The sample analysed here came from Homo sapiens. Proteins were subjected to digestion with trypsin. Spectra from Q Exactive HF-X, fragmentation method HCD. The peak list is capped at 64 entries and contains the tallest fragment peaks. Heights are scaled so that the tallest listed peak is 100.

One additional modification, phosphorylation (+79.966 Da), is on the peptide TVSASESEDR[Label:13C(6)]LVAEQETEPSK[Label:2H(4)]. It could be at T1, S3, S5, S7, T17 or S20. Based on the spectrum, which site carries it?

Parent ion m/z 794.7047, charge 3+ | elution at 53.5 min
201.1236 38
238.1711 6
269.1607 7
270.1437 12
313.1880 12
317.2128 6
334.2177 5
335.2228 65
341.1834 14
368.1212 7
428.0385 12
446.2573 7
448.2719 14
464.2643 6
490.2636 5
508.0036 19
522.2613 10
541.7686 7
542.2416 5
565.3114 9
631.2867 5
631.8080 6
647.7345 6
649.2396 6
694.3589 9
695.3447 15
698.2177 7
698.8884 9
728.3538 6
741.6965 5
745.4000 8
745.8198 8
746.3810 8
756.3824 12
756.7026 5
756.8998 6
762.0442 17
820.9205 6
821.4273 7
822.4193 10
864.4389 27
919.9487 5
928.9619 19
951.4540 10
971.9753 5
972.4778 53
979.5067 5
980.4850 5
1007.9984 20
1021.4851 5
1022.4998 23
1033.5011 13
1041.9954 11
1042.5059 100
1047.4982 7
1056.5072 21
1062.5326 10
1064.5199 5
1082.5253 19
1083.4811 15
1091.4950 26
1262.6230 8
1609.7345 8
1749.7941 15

The modification is placed on S3, which gives TVS[Phospho]ASESEDR[Label:13C(6)]LVAEQETEPSK[Label:2H(4)]. The modification must be on S3, not on T1, to fit b2 at 201.1236 and y19²⁺ at 1091.4950. ion(s): b3 at 368.1212, y17²⁺ at 972.4778 and y18²⁺ at 1007.9984 | fits: S3 | does not fit: S5. With the modification on S3 there is a fit to y15²⁺ at 864.4389, y17²⁺ at 972.4778 and y18²⁺ at 1007.9984; with it on S7 there is not.

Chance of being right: 99%
Fragment ions: b2 (201.1236) | y2 (238.1711) | b3-H3PO4 (270.1437) | y3-H2O (317.2128) | y3 (335.2228) | b4-H3PO4 (341.1834) | b3 (368.1212) | y4-H2O (446.2573) | y4 (464.2643) | y5 (565.3114) | b12-H3PO4²⁺ (631.8080) | y6 (694.3589) | y12²⁺ (698.8884) | precursor-H3PO4³⁺ (762.0442) | y14²⁺ (820.9205) | y14²⁺+i (821.4273) | y7 (822.4193) | y15²⁺ (864.4389) | y16-H2O²⁺ (919.9487) | y16²⁺ (928.9619) | y8 (951.4540) | y17²⁺ (972.4778) | y18²⁺ (1007.9984) | y9 (1022.4998) | y19-H3PO4²⁺ (1042.5059) | y19²⁺ (1091.4950) | b12-H3PO4 (1262.6230)